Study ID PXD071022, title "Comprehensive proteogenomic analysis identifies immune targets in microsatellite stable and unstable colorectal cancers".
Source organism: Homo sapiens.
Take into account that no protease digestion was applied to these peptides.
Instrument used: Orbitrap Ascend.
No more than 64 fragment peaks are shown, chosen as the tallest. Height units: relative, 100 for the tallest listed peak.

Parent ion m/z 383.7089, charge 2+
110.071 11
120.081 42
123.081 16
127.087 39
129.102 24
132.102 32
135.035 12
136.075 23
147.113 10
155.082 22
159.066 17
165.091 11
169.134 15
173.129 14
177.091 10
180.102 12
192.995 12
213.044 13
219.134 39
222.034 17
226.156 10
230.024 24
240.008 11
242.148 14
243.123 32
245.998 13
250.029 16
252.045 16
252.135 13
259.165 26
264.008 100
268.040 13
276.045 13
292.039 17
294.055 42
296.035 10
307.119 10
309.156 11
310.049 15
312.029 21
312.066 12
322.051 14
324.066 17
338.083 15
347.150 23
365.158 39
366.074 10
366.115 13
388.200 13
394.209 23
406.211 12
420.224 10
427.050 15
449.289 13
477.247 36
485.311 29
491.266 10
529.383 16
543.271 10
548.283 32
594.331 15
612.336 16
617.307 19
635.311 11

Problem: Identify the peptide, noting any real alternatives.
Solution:
  GPPGPAASL: near certain

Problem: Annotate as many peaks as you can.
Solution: 127.087 is a2; 132.102 is y1; 155.082 is b2; 219.134 is y2; 252.135 is b3; 309.156 is b4; 388.200 is b5-H2O; 394.209 is int(PGPAA); 406.211 is b5; 420.224 is int(PPGPA); 477.247 is b6; 491.266 is int(PPGPAA); 548.283 is b7; 594.331 is y7-H2O; 612.336 is y7; 617.307 is b8-H2O; 635.311 is b8